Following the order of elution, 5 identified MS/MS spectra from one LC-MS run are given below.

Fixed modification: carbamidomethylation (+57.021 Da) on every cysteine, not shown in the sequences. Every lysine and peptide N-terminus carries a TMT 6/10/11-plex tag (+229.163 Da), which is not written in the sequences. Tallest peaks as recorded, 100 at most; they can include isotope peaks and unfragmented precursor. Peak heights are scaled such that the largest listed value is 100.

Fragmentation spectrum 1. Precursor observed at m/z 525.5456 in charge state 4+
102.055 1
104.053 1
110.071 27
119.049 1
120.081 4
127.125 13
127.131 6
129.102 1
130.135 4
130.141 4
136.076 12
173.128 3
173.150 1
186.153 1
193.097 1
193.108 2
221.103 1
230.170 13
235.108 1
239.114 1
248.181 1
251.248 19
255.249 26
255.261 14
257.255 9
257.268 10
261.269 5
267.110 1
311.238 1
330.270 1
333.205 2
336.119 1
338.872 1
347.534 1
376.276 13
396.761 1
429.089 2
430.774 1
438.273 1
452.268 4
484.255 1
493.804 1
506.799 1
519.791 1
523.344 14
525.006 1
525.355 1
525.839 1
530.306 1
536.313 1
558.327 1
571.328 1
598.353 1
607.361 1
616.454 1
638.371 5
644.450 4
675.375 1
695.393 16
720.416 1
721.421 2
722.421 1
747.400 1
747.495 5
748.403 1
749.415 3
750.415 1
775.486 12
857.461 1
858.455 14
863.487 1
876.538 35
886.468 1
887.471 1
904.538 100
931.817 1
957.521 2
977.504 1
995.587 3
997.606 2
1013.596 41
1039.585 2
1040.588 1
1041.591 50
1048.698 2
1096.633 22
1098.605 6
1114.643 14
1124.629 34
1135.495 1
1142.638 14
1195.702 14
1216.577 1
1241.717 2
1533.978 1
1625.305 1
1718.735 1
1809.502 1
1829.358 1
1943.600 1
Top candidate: GKMEHTVYGDFK (confident, 99%)
Modified residues: only the fixed ones
Bonds covered: 10 of 11
Interpreted peaks:
| m/z | ion |
|---|---|
| 102.06 | immonium E |
| 104.05 | immonium M |
| 110.07 | immonium H |
| 120.08 | immonium F |
| 127.13 | reporter |
| 127.13 | reporter |
| 130.14 | reporter |
| 130.14 | reporter |
| 136.08 | immonium Y |
| 221.10 | int(HT-H2O) |
| 230.17 | tag ion |
| 239.11 | int(HT) |
| 267.11 | int(EH) |
| 336.12 | int(YGD) |
| 376.28 | y1 |
| 523.34 | y2 |
| 616.45 | a2 |
| 638.37 | y3 |
| 644.45 | b2 |
| 695.39 | y4 |
| 747.50 | a3 |
| 775.49 | b3 |
| 858.46 | y5 |
| 876.54 | a4 |
| 904.54 | b4 |
| 957.52 | y6 |
| 1013.60 | a5 |
| 1041.59 | b5 |
| 1114.64 | a6 |
| 1124.63 | b6-H2O |
| 1142.64 | b6 |
| 1241.72 | b7 |

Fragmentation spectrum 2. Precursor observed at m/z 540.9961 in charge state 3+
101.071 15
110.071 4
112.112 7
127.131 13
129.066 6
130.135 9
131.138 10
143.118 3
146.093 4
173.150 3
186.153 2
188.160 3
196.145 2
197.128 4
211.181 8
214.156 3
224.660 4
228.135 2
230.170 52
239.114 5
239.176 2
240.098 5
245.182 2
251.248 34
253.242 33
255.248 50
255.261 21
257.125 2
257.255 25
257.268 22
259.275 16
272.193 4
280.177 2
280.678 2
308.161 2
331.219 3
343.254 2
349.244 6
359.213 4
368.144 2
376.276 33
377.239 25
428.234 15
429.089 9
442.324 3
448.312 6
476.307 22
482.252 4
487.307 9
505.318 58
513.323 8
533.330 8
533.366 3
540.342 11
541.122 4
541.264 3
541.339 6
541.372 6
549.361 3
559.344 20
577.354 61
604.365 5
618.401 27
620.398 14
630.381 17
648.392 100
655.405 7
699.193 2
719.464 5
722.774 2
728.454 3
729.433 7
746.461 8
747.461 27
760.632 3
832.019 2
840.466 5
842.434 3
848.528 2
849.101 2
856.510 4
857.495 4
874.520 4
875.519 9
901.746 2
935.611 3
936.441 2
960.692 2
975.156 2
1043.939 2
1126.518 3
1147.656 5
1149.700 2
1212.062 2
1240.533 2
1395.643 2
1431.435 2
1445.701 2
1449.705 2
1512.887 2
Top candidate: FVTAVQQIEK (confident, 99%)
Modified residues: only the fixed ones
Bonds covered: 9 of 9
Interpreted peaks:
| m/z | ion |
|---|---|
| 101.07 | immonium Q |
| 127.13 | reporter |
| 130.14 | reporter |
| 131.14 | reporter |
| 228.14 | int(VQ) |
| 230.17 | tag ion |
| 257.13 | int(QQ) |
| 349.24 | a1 |
| 376.28 | y1 |
| 377.24 | b1 |
| 448.31 | a2 |
| 476.31 | b2 |
| 487.31 | y2-H2O |
| 505.32 | y2 |
| 549.36 | a3 |
| 559.34 | b3-H2O |
| 577.35 | b3 |
| 618.40 | y3 |
| 620.40 | a4 |
| 630.38 | b4-H2O |
| 648.39 | b4 |
| 719.46 | a5 |
| 728.45 | y4-H2O |
| 729.43 | y4-NH3 |
| 746.46 | y4 |
| 747.46 | b5 |
| 856.51 | y5-H2O |
| 874.52 | y5 |
| 875.52 | b6 |

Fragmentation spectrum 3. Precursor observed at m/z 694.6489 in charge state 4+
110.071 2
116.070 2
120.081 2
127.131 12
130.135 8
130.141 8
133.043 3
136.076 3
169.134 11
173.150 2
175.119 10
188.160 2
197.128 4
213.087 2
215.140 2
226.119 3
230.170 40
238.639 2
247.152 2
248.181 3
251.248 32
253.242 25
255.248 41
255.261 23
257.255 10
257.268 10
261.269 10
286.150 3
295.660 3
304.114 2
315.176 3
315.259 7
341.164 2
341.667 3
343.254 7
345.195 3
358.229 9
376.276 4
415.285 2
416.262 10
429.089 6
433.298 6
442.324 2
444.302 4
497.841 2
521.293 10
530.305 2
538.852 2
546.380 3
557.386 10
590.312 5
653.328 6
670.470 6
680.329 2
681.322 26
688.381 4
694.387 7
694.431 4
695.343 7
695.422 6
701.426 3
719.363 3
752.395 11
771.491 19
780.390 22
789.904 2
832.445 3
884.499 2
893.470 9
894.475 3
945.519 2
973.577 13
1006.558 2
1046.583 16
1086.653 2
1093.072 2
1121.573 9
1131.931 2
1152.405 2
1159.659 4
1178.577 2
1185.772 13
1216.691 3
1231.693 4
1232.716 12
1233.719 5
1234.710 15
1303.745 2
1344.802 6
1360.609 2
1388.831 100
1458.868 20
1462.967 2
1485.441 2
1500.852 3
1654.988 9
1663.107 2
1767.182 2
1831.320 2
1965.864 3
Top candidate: QYCVILDPVGTDGKPQLGK (confident, 99%)
Modified residues: only the fixed ones
Bonds covered: 14 of 18
Interpreted peaks:
| m/z | ion |
|---|---|
| 127.13 | reporter |
| 130.14 | reporter |
| 130.14 | reporter |
| 133.04 | immonium C(cam) |
| 136.08 | immonium Y |
| 230.17 | tag ion |
| 358.23 | b1 |
| 376.28 | y1 |
| 415.29 | y2-H2O |
| 433.30 | y2 |
| 521.29 | b2 |
| 546.38 | y3 |
| 653.33 | a3 |
| 681.32 | b3 |
| 701.43 | y9++ |
| 752.40 | a4 |
| 771.49 | y5 |
| 780.39 | b4 |
| 893.47 | b5 |
| 894.48 | b5 13C |
| 1006.56 | b6 |
| 1185.77 | y7 |
| 1458.87 | y10 |
| 1654.99 | y12 |

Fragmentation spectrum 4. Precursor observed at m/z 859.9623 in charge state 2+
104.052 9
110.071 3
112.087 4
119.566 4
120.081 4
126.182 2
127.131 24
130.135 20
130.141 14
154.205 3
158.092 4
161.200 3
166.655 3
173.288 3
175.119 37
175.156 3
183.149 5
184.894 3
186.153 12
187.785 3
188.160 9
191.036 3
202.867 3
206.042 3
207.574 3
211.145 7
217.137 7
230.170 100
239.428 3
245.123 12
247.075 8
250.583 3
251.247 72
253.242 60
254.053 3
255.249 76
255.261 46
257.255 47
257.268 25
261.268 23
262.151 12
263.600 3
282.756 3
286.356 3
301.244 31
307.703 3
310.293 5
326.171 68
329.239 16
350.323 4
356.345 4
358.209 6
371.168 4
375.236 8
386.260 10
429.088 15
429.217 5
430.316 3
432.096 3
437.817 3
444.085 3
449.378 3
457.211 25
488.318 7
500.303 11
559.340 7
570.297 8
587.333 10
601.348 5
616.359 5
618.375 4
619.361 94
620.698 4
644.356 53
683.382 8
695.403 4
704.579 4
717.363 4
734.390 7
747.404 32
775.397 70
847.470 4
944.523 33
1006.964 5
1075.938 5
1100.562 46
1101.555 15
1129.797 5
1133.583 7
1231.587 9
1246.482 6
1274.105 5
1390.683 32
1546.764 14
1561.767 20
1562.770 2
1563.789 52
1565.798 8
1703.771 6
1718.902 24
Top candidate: VGNSGMPLDMLISR (confident, 99%)
Modified residues: only the fixed ones
Bonds covered: 13 of 13
Interpreted peaks:
| m/z | ion |
|---|---|
| 104.05 | immonium M |
| 112.09 | immonium R-NH3 |
| 127.13 | reporter |
| 130.14 | reporter |
| 130.14 | reporter |
| 158.09 | y1-NH3 |
| 175.12 | y1 |
| 230.17 | tag ion |
| 245.12 | y2-NH3 |
| 262.15 | y2 |
| 301.24 | a1 |
| 326.17 | int(PLD) |
| 329.24 | b1 |
| 358.21 | y3-NH3 |
| 375.24 | y3 |
| 386.26 | b2 |
| 457.21 | int(MPLD) |
| 488.32 | y4 |
| 500.30 | b3 |
| 559.34 | a4 |
| 570.30 | int(PLDML) |
| 587.33 | b4 |
| 601.35 | y5-H2O |
| 616.36 | a5 |
| 619.36 | y5 |
| 644.36 | b5 |
| 683.38 | int(PLDMLI) |
| 717.36 | y6-NH3 |
| 734.39 | y6 |
| 747.40 | a6 |
| 775.40 | b6 |
| 847.47 | y7 |
| 944.52 | y8 |
| 1100.56 | b9 |
| 1390.68 | y13 |
| 1718.90 | precursor |

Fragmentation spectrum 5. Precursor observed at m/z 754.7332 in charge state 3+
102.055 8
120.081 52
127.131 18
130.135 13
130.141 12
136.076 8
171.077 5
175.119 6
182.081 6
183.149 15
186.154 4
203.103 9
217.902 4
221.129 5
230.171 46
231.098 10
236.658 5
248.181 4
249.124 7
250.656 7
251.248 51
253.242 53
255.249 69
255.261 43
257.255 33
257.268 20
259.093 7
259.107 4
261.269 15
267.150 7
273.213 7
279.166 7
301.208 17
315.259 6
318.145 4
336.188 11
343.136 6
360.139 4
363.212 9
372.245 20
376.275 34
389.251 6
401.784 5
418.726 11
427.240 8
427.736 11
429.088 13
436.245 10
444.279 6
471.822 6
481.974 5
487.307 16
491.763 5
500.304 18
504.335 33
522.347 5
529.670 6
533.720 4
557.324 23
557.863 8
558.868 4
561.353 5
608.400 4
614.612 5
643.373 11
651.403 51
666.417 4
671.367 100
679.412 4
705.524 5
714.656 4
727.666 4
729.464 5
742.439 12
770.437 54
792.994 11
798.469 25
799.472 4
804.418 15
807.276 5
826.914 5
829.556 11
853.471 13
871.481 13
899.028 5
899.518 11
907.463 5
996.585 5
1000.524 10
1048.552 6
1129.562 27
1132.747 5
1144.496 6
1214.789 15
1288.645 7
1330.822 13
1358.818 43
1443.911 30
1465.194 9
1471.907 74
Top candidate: AAQGNVTEEFSTFFQK (confident, 99%)
Modified residues: only the fixed ones
Bonds covered: 14 of 15
Interpreted peaks:
| m/z | ion |
|---|---|
| 102.06 | immonium E |
| 120.08 | immonium F |
| 127.13 | reporter |
| 130.14 | reporter |
| 130.14 | reporter |
| 230.17 | tag ion |
| 273.21 | a1 |
| 301.21 | b1 |
| 360.14 | int(TEE) |
| 372.25 | b2 |
| 376.28 | y1 |
| 487.31 | y2-NH3 |
| 500.30 | b3 |
| 504.34 | y2 |
| 557.32 | b4 |
| 643.37 | a5 |
| 651.40 | y3 |
| 671.37 | b5 |
| 742.44 | a6 |
| 770.44 | b6 |
| 798.47 | y4 |
| 799.47 | y4 13C |
| 853.47 | b7-H2O |
| 871.48 | b7 |
| 899.52 | y5 |
| 1000.52 | b8 |
| 1129.56 | b9 |

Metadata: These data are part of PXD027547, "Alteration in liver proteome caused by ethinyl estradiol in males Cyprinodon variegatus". The sample under study is from Cyprinodon variegatus. Conditions of this sample: run type: fraction series; material: liver; sex: male; TMT mix: 5 ethinyl estradiol 100 ng/L pools and 5 solvent control (DMSO) pools; time: 7 days exposure. The proteins had been digested by trypsin. The instrument was LTQ Orbitrap Elite.